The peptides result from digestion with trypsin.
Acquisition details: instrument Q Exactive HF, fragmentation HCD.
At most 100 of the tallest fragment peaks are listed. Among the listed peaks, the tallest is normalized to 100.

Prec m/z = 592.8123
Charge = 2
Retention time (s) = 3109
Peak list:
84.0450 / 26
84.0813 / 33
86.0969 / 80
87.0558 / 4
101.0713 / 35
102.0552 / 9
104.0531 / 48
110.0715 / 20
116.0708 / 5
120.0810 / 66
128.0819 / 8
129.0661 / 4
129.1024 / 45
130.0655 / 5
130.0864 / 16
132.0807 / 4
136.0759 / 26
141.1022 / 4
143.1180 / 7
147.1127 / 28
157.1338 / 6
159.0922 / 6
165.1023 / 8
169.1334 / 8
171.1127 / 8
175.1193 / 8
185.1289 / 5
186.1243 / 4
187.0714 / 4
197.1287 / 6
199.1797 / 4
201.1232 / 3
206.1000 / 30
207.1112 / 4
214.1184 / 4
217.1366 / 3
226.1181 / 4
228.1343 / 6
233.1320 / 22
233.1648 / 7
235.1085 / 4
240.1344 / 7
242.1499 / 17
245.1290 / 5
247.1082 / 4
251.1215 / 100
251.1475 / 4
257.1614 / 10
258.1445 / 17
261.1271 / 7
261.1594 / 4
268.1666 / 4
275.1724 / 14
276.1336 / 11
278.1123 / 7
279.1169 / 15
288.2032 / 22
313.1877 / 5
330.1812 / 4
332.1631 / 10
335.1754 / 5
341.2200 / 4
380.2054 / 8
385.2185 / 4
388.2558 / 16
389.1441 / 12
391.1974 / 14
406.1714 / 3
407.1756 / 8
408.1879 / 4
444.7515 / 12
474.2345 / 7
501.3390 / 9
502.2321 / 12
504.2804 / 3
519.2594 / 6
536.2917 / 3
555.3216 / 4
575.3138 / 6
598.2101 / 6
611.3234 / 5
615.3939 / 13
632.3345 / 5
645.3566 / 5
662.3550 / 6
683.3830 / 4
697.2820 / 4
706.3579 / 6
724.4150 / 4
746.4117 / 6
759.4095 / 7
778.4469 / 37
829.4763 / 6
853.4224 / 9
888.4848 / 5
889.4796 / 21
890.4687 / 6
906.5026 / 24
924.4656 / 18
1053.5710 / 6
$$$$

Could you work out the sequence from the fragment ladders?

The 2+ precursor at m/z 592.8123 corresponds to a neutral mass of 1183.610 Da.

Stepping through the y ions from the C-terminus, beginning from water plus a proton (19.018):
y1 147.1127: +128.0949 = K
y2 275.1724: +128.0597 = Q
y3 388.2558: +113.0834 = L/I
y4 501.3390: +113.0832 = L/I
y6 778.4469: +277.1079 = maybe N + Y; order not shown
y7 906.5026: +128.0557 = Q
y8 1053.5710: +147.0684 = F
Gap from the last y ion to MH+: 131.05 = M

From a start of one proton (1.007), the b ions read from the N-terminal end:
b2 279.1169: +278.1096 = maybe D + Y, or F + M; order not shown
b3 407.1756: +128.0587 = Q

Together the steps give MFQ[gap 277.1079]LLQK, with each open stretch written as its mass. L stands for leucine or isoleucine, which have the same mass.

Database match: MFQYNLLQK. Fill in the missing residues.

The gap of 277.1079 is YN, calculated 277.106.
Its calculated mass is 1183.606 Da, and the precursor gives 1183.610.

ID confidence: near certain
Labelled peaks:
imm. Q-NH3	84.0450
imm. K-NH3	84.0813
imm. L/I	86.0969
imm. N	87.0558
imm. Q	101.0713
imm. M	104.0531
imm. F	120.0810
y1-H2O	129.1024
y1-NH3	130.0864
imm. Y	136.0759
y1	147.1127
internal NL	228.1343
internal LQ	242.1499
a2	251.1215
y2-H2O	257.1614
y2-NH3	258.1445
y2	275.1724
internal FQ	276.1336
internal YN	278.1123
b2	279.1169
internal NLL	341.2200
y3	388.2558
internal YNL	391.1974
internal QYN	406.1714
b3	407.1756
y4	501.3390
internal YNLL	504.2804
internal QYNL	519.2594
y6	778.4469
y7-NH3	889.4796
y7	906.5026
y8	1053.5710